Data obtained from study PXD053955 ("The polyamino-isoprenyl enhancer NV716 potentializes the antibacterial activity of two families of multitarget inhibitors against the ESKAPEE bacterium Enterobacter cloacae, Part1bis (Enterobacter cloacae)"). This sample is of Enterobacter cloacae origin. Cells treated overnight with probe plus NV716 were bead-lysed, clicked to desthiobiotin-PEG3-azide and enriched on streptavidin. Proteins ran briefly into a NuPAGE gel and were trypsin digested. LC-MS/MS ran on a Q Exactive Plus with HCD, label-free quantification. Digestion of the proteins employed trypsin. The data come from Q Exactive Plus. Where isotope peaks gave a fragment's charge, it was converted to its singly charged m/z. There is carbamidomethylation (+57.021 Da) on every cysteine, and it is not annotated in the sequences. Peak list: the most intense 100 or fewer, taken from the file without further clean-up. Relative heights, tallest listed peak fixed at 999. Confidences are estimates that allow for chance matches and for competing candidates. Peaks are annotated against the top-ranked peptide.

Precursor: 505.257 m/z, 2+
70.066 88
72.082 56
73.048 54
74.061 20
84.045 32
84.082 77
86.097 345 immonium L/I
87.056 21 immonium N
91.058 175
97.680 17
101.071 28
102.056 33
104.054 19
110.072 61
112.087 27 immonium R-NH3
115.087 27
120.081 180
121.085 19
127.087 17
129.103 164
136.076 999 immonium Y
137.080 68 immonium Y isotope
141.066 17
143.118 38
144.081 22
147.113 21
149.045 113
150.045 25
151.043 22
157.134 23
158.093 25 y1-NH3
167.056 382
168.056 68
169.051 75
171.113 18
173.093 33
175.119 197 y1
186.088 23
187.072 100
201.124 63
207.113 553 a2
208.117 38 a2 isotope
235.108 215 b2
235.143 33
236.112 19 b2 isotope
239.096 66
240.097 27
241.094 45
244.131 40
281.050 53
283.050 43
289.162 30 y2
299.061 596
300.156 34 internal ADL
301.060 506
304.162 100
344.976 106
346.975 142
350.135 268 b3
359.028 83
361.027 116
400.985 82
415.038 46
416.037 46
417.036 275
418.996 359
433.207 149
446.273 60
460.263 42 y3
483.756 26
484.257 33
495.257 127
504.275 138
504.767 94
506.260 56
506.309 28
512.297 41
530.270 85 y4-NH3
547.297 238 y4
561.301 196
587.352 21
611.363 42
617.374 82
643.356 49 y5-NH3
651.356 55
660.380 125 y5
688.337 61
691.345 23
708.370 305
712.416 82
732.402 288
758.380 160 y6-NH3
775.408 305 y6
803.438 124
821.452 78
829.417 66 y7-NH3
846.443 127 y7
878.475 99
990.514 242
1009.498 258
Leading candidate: YADLSK[Carbamyl]NR
Match confidence: strong
Intensity explained: 35%
Backbone bonds with an ion: 7 of 7
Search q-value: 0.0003
Source protein: Arginine--tRNA ligase (argS, A0ABD0BUD5)
Position in protein: 431-438
Order taken from the database: none